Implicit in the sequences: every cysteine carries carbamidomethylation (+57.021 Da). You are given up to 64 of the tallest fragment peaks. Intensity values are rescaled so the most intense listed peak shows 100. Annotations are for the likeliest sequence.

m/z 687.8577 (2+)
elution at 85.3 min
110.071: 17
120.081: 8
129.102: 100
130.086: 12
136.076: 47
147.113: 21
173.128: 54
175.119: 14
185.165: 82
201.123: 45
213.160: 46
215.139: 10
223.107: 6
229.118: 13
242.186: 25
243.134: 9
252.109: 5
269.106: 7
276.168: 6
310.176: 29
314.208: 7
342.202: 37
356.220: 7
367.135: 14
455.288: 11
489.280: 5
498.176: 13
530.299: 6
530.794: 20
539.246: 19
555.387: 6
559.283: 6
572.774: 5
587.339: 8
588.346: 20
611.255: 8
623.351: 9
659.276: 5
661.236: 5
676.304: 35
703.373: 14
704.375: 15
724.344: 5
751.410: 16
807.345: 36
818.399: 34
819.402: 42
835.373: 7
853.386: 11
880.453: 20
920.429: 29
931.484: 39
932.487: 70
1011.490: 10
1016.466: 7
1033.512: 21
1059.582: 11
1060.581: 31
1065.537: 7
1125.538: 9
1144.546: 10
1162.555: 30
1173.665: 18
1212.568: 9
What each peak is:
- 110.071: H immonium
- 129.102: y(1)-H2O
- 130.086: y(1)-NH3
- 136.076: Y immonium
- 147.113: y(1)
- 185.165: a(2)
- 213.160: b(2)
- 215.139: internal-EL-CO
- 229.118: internal-VE
- 243.134: internal-EL
- 252.109: internal-HN
- 269.106: internal-MH
- 310.176: y(2)
- 314.208: a(3)
- 342.202: b(3)
- 356.220: internal-ELL
- 367.135: internal-HND
- 455.288: b(4)
- 498.176: internal-MHND
- 539.246: y(4)
- 572.774: y(9)-H2O^2+
- 659.276: y(5)-NH3
- 676.304: y(5)
- 807.345: y(6)
- 920.429: y(7)
- 1033.512: y(8)
- 1065.537: b(9)
- 1144.546: y(9)-H2O
- 1162.555: y(9)
Proposed sequence: LVELLMHNDYK
Match confidence: secure, 99%
Modifications: none | Formula: C62H99N15O18S | Calculated mass: 1373.7013 Da | Mass error: -0.3 ppm | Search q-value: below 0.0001 | Order not shown by the fragments: L1-V2, N8-D9
Probable co-eluting peptide: SILKIDDVVNTR, 2+, precursor 686.89. Ions: y(1) 175.119, b(2) 201.123, y(2) 276.168, y(4) 489.280, b(5) 555.387, y(5) 588.346, y(6) 703.373, y(7) 818.399, y(8) 931.484, y(9) 1059.582

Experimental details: The sample analysed here came from Mus musculus. Enzyme: trypsin. The mass spectrometer used was Orbitrap Exploris 480, with HCD as the fragmentation method.